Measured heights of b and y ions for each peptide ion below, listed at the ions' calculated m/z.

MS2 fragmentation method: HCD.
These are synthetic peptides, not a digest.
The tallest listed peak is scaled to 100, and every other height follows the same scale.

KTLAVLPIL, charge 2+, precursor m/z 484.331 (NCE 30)
132.102 33 y(1)+
230.150 1 b(2)+
245.186 7 y(2)+
313.715 5 b(6)++
342.239 29 y(3)+
362.242 18 b(7)++
414.271 3 b(4)+
455.323 15 y(4)+
513.340 25 b(5)+
626.424 100 b(6)+
723.476 11 b(7)+
836.560 29 b(8)+

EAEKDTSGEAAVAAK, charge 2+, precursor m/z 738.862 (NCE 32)
147.113 34 y(1)+
201.087 20 b(2)+
218.150 55 y(2)+
289.187 71 y(3)+
330.130 14 b(3)+
388.255 22 y(4)+
458.225 7 b(4)+
459.293 13 y(5)+
474.201 5 b(9)++
509.720 26 b(10)++
530.330 17 y(6)+
545.238 33 b(11)++
573.251 22 b(5)+
574.301 64 y(12)++
594.773 10 b(12)++
638.823 32 y(13)++
659.372 5 y(7)+
674.341 24 y(14)++
716.394 27 y(8)+
761.331 5 b(7)+
803.426 38 y(9)+
818.353 4 b(8)+
904.473 49 y(10)+
947.395 6 b(9)+
1018.432 9 b(10)+
1019.500 100 y(11)+
1089.469 29 b(11)+
1147.595 19 y(12)+
1188.538 9 b(12)+
1259.575 10 b(13)+
1276.638 7 y(13)+
1330.612 6 b(14)+

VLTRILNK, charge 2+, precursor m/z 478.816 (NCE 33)
147.113 38 y(1)+
213.160 17 b(2)+
235.658 1 b(4)++
244.166 24 y(4)++
261.156 28 y(2)+
292.200 1 b(5)++
314.207 2 b(3)+
372.740 6 y(6)++
374.240 6 y(3)+
429.282 27 y(7)++
470.309 35 b(4)+
487.324 3 y(4)+
583.393 21 b(5)+
643.425 8 y(5)+
696.477 43 b(6)+
744.473 100 y(6)+
810.520 46 b(7)+
857.557 50 y(7)+

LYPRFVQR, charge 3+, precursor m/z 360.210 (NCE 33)
175.119 23 y(1)+
277.155 1 b(2)+
303.178 4 y(2)+
353.211 6 y(5)++
401.738 100 y(6)++
402.246 46 y(3)+
483.269 24 y(7)++
549.314 22 y(4)+

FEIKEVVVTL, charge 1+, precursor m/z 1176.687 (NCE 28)
277.118 22 b(2)+
390.202 14 b(3)+
518.297 11 b(4)+
647.340 51 b(5)+
746.408 92 b(6)+
787.492 8 y(7)+
845.477 100 b(7)+
900.576 6 y(8)+
944.545 90 b(8)+
1045.593 36 b(9)+

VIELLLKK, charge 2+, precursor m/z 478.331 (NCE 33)
147.113 10 y(1)+
213.160 27 b(2)+
275.208 24 y(2)+
342.202 10 b(3)+
372.255 2 y(6)++
388.292 17 y(3)+
428.797 11 y(7)++
455.286 5 b(4)+
501.376 14 y(4)+
568.370 2 b(5)+
614.460 25 y(5)+
743.503 100 y(6)+
856.587 26 y(7)+

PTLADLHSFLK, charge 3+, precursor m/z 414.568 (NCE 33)
147.113 100 y(1)+
199.108 66 b(2)+
204.136 38 y(3)++
260.197 43 y(2)+
312.192 12 b(3)+
316.182 46 y(5)++
372.724 33 y(6)++
374.703 28 b(7)++
383.229 8 b(4)+
407.265 23 y(3)+
418.219 30 b(8)++
430.237 16 y(7)++
465.756 28 y(8)++
494.297 78 y(4)+
498.256 40 b(5)+
522.298 24 y(9)++
611.340 10 b(6)+
631.356 43 y(5)+
744.440 27 y(6)+
748.399 4 b(7)+
859.467 33 y(7)+
930.504 61 y(8)+

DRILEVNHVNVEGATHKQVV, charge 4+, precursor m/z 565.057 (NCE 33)
118.086 35 y(1)+
217.155 12 y(2)+
272.135 2 b(2)+
305.687 8 y(5)++
356.211 9 y(6)++
385.219 5 b(3)+
420.240 5 y(8)++
473.308 7 y(4)+
473.584 5 b(12)+++
484.762 3 y(9)++
489.262 82 b(8)++
498.303 8 b(4)+
511.271 7 y(14)+++
538.796 39 b(9)++
544.294 12 y(15)+++
587.308 14 y(16)+++
591.317 8 y(11)++
595.817 100 b(10)++
610.367 13 y(5)+
627.346 30 b(5)+
638.338 31 b(17)+++
640.852 6 y(12)++
645.352 48 b(11)++
681.024 44 b(18)+++
709.381 5 y(13)++
709.873 26 b(12)++
711.415 8 y(6)+
714.047 12 b(19)+++
726.414 15 b(6)+
738.384 28 b(13)++
766.402 3 y(14)++
773.902 13 b(14)++
782.452 4 y(7)+
815.937 7 y(15)++
824.426 7 b(15)++
839.473 10 y(8)+
840.457 67 b(7)+
968.516 5 y(9)+
977.516 9 b(8)+
1076.585 3 b(9)+

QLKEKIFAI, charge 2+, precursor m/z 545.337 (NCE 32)
132.102 63 y(1)+
203.139 100 y(2)+
242.150 16 b(2)+
350.207 20 y(3)+
370.245 4 b(3)+
424.766 16 y(7)++
444.271 4 b(7)++
479.790 37 b(8)++
481.308 19 y(8)++
591.386 17 y(5)+
627.382 9 b(5)+
720.429 29 y(6)+
740.466 11 b(6)+
848.524 72 y(7)+
887.535 8 b(7)+
958.572 8 b(8)+
961.608 8 y(8)+

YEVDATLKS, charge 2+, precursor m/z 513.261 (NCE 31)
106.050 8 y(1)+
234.145 24 y(2)+
293.113 100 b(2)+
347.229 9 y(3)+
392.182 5 b(3)+
448.277 8 y(4)+
507.209 3 b(4)+
519.314 16 y(5)+
634.341 34 y(6)+
733.409 92 y(7)+
862.452 28 y(8)+

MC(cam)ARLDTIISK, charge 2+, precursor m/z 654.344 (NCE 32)
147.113 31 y(1)+
234.145 100 y(2)+
292.078 4 b(2)+
347.229 27 y(3)+
363.116 1 b(3)+
374.167 2 b(6)++
424.691 14 b(7)++
460.313 2 y(4)+
481.233 7 b(8)++
508.809 1 y(9)++
519.217 4 b(4)+
537.775 1 b(9)++
561.361 10 y(5)+
581.291 3 b(10)++
588.824 2 y(10)++
632.301 3 b(5)+
676.388 2 y(6)+
747.328 28 b(6)+
789.472 2 y(7)+
848.375 41 b(7)+
961.459 82 b(8)+
1016.610 2 y(9)+
1074.543 55 b(9)+
1161.575 14 b(10)+
1176.641 1 y(10)+

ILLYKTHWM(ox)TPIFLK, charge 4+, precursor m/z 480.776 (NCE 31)
147.113 89 y(1)+
204.136 12 y(3)++
227.175 100 b(2)+
260.197 55 y(2)+
309.205 12 y(5)++
340.259 9 b(3)+
401.551 5 b(9)+++
407.265 96 y(3)+
473.260 4 y(11)+++
520.349 20 y(4)+
528.305 6 b(8)++
565.309 26 y(13)+++
594.815 10 y(9)++
601.823 14 b(9)++
603.004 11 y(14)+++
617.402 59 y(5)+
645.339 21 y(10)++
652.347 25 b(10)++
700.873 20 b(11)++
709.387 23 y(11)++
718.450 16 y(6)+
757.415 5 b(12)++
790.918 56 y(12)++
847.460 16 y(13)++
865.485 10 y(7)+
869.524 5 b(7)+
1051.564 10 y(8)+

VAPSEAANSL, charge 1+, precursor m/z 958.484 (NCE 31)
333.177 7 y(3)+
475.251 9 y(5)+
484.240 15 b(5)+
555.277 35 b(6)+
626.314 20 b(7)+
740.357 8 b(8)+
788.378 100 y(8)+
827.389 8 b(9)+
859.416 7 y(9)+